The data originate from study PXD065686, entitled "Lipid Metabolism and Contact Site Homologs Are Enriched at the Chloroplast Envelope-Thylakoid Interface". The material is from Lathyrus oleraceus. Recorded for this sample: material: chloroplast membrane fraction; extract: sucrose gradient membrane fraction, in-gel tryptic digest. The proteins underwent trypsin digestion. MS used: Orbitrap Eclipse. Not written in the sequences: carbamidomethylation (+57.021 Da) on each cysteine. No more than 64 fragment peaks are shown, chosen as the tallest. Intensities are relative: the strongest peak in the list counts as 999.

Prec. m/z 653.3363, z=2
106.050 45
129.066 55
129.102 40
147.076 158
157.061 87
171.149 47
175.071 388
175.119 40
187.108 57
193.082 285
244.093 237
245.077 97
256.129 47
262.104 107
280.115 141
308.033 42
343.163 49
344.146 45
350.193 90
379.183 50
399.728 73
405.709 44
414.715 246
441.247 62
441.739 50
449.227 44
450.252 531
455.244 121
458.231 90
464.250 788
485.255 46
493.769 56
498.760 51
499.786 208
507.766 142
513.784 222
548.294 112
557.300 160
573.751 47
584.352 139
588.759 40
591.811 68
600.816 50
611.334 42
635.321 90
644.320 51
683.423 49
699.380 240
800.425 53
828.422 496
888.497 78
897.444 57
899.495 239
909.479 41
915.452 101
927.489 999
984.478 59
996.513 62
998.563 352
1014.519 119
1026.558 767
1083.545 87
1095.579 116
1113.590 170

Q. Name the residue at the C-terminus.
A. Serine, symbol S.

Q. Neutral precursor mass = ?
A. The calculation (m/z − 1.00728) × 2 returns 1304.658 Da.

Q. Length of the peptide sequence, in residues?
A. 12 residues long.

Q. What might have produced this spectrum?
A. RKGLEDEVVSSS 99%

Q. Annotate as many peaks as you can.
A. 106.050 y1, 193.082 y2, 280.115 y3, 379.183 y4, 584.352 b5, 699.380 b6, 350.193 b6++, 828.422 b7, 414.715 b7++, 927.489 b8, 464.250 b8++, 1026.558 b9, 513.784 b9++, 1113.590 b10, 557.300 b10++, 600.816 b11++, 175.071 y2-H2O, 262.104 y3-H2O, 405.709 b7-H2O++, 909.479 b8-H2O, 455.244 b8-H2O++, 1095.579 b10-H2O, 548.294 b10-H2O++, 591.811 b11-H2O++, 800.425 a7, 899.495 a8, 998.563 a9, 187.108 VS internal, 245.077 ED internal, 344.146 DEV internal

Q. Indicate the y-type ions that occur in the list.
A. y1, y2, y3 and y4.